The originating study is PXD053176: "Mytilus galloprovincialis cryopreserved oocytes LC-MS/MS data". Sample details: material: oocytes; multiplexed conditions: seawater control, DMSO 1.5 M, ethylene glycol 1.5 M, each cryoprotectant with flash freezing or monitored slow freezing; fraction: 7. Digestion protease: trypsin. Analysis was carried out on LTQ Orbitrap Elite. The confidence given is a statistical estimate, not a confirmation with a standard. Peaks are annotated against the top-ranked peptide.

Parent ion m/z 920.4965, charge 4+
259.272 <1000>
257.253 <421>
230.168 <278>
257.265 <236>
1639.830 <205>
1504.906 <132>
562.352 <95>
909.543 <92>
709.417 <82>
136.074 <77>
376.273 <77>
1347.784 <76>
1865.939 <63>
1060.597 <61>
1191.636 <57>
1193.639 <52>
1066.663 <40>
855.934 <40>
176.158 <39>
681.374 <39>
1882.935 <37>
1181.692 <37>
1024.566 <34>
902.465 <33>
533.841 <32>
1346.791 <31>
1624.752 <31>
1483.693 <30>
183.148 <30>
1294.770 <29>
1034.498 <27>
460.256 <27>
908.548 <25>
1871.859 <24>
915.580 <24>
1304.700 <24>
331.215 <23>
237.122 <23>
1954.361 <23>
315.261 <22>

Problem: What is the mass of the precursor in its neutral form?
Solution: The neutral mass is 3677.957 Da, from (m/z − 1.00728) × 4.

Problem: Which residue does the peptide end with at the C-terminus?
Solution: Lysine, K.

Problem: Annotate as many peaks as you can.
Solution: 376.273: y1; 562.352: y2; 709.417: y3; 1066.663: y4; 533.841: y4++; 1181.692: y5; 1294.770: y6; 1504.906: y8; 331.215: b1; 460.256: b2; 1060.597: b5; 1191.636: b6; 1304.700: b7; 681.374: b8++; 1639.830: b10; 855.934: b11++; 1882.935: b13; 1865.939: b13-NH3; 136.074: imm. Y; 230.168: cleaved tag

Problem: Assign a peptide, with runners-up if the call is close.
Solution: [+229.1629]-TENK[+229.1629]EMIGYDAATYEPLLDK[+229.1629]FWK[+229.1629]
Estimated confidence: 0.99

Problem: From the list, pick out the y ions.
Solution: y1, y2, y3, y4, y5, y6 and y8.

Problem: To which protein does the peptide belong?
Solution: Collagen, type VI, alpha (MGAL_10B062015, A0A8B6DPQ7), residues 96 to 118 (shared; other genes: 1).

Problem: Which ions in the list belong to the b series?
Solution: b1, b2, b5, b6, b7, b8, b10, b11 and b13.

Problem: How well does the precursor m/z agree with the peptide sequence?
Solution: Expected m/z 920.5029; deviation -7.0 ppm.